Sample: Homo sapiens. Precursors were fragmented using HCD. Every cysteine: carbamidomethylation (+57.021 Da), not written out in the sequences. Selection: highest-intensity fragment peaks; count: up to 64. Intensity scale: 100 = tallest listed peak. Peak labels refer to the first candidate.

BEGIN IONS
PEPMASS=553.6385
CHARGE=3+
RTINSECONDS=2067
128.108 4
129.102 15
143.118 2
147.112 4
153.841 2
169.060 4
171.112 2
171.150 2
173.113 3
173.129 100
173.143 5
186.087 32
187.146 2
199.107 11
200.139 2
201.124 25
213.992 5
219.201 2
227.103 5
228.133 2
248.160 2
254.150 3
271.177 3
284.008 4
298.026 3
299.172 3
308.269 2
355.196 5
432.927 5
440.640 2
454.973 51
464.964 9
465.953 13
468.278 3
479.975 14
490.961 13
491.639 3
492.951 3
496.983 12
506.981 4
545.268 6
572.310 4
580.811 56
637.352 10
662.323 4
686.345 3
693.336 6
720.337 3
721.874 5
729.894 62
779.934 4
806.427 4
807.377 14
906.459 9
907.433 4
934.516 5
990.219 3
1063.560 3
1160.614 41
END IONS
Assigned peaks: 147.112 y1 | 248.160 y2 | 693.336 y6 | 806.427 y7 | 934.516 y8 | 1063.560 y9 | 1160.614 y10 | 580.811 y10++ | 637.352 y11++ | 729.894 y13++ | 201.124 b2 | 129.102 y1-H2O | 254.150 b3-H2O | 173.129 a2 | 143.118 int(VA-CO) | 171.112 int(VA) | 186.087 int(AN) | 199.107 int(PE-CO) | 200.139 int(NI-CO) | 227.103 int(PE) | 228.133 int(NI) | 299.172 int(ANI) | 355.196 int(PEK) | 468.278 int(IPEK)
Possible identities: {"TVANIPEKIEQTSTK": "99%"}
Modified residues: none
Monoisotopic mass: 1657.8887 Da
Explained intensity: 64%
Backbone bonds with an ion: 9 of 14
Species: Homo sapiens
Measured neutral mass: 1657.894 Da
Order not fixed by the main ion series: T1-V2, A3-N4, E10-S13